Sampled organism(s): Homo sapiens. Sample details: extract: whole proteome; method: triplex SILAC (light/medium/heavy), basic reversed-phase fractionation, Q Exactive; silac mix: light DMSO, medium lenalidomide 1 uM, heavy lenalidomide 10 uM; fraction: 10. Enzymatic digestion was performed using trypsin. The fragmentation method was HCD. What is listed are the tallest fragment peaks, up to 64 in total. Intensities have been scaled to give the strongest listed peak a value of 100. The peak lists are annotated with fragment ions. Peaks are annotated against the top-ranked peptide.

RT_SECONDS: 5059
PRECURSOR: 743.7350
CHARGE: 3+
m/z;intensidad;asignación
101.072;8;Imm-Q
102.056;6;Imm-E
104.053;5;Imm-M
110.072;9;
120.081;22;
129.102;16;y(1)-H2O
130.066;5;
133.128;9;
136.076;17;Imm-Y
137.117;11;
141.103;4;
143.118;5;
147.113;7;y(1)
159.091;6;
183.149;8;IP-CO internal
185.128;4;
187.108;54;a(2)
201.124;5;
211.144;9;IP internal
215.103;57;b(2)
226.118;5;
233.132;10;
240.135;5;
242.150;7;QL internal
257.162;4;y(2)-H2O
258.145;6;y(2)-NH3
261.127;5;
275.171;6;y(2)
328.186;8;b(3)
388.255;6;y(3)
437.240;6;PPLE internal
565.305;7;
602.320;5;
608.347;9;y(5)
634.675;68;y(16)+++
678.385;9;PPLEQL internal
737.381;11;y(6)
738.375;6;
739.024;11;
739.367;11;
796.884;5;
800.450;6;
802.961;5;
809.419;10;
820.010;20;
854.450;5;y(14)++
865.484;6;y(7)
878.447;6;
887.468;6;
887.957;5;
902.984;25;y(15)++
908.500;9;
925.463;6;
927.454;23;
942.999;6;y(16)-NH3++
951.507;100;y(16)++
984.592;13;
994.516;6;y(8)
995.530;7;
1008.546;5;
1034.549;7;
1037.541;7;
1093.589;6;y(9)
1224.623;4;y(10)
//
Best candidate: DVIPPLEQLMVEKEGYLQK (99%)
Modified residues: none | Chemical formula: C101H165N23O31S | Mass error: +3.1 ppm